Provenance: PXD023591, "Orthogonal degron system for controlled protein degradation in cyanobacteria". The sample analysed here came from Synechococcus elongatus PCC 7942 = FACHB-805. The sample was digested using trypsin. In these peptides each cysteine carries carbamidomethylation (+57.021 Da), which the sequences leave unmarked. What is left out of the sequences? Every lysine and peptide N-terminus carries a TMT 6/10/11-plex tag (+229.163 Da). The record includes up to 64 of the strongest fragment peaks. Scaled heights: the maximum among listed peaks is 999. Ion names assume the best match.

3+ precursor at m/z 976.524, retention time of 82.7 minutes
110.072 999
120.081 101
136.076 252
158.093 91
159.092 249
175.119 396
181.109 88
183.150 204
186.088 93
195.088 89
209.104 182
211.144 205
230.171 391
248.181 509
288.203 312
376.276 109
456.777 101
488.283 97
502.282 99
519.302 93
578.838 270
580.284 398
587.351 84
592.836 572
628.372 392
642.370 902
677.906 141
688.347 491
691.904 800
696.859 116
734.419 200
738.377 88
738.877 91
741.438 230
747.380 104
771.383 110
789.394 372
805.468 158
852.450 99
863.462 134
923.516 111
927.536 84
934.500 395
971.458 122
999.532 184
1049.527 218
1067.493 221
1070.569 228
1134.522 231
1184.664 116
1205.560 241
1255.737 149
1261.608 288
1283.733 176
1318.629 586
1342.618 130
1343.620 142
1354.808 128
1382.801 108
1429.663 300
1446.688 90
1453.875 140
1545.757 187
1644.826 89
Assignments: y1+ +R at 175.12, y2+ +L at 288.20, y4+ +AE at 488.28, y5+ +V at 587.35, y6+ +F at 734.42, y7+ +E at 863.46, y8+ +A at 934.50, y9+ +D at 1049.53, y11+ +PD at 1261.61, y12+ +G at 1318.63, y13+ +Q at 1446.69, y14+ +V at 1545.76, y15+ +V at 1644.83, b7++ at 519.30, b8+ +F at 1184.66, b8++ at 592.84, b9+ +V at 1283.73, b9++ at 642.37, b10+ +V at 1382.80, b10++ at 691.90, b11++ +V at 741.44, b12++ +Q at 805.47, y1-NH3+ at 158.09, y13-NH3+ at 1429.66, b6-NH3+ at 923.52, a9+ at 1255.74, a10+ at 1354.81, internal LP-CO at 183.15, internal QG at 186.09, internal LP at 211.14, imm(F) at 120.08, intact tag at 230.17
Call: EQRPSLPFVVVQGPDDAEFVAELR, confident
Monoisotopic mass: 2926.5392 Da
Bonds covered: 15 of 23
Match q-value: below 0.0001
Stretches of unproven order: E1-P7, P14-D15, A21-E22
Probable second peptide in the scan: TGNADTPIAHGQTPLLTIDVWEHAYYLDYQNR [z=4] - b3+ at 502.28, y4+ at 580.28, b5+ at 688.35, b6+ at 789.39, y7+ at 971.46, b8+ at 999.53, b9+ at 1070.57, y8+ at 1134.52, y9+ at 1205.56, y10+ at 1342.62